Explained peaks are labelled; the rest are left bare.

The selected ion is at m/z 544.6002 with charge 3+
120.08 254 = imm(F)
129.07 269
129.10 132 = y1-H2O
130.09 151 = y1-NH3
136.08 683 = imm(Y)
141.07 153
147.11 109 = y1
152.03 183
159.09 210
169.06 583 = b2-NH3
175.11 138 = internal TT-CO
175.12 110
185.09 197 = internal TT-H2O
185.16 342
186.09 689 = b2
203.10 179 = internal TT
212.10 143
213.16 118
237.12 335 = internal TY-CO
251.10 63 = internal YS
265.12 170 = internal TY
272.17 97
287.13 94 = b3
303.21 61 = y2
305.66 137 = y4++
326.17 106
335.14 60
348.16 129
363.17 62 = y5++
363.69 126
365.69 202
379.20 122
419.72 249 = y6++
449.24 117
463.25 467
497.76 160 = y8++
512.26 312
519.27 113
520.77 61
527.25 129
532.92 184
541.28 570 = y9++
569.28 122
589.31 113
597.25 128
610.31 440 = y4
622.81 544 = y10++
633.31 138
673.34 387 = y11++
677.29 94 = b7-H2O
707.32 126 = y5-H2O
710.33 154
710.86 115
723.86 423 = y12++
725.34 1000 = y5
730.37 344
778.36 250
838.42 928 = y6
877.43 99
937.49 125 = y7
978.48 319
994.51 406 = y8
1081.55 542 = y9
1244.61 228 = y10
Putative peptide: GQTTYSGVIDC(cam)FRK
Certainty: very high
PTMs: carbamidomethylation on C11 | Formula: C70H110N20O23S | Theoretical neutral mass: 1630.7773 Da | Order not shown by the fragments: G1-Q2, C11-F12
Probably mixed in: VLETLVTVAEEHHR (3+), giving 175.12 [y1], 213.16 [b2], 449.24 [y3], 778.36 [y6], 877.43 [y7], 978.48 [y8]

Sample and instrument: Sample species: Homo sapiens. The sample: run type: fraction series; strain: Hep3B; material: cells; health: hepatocellular carcinoma; method: Q Exactive, data-dependent LC-MS/MS; fraction: fraction 8. The fragments were produced by HCD.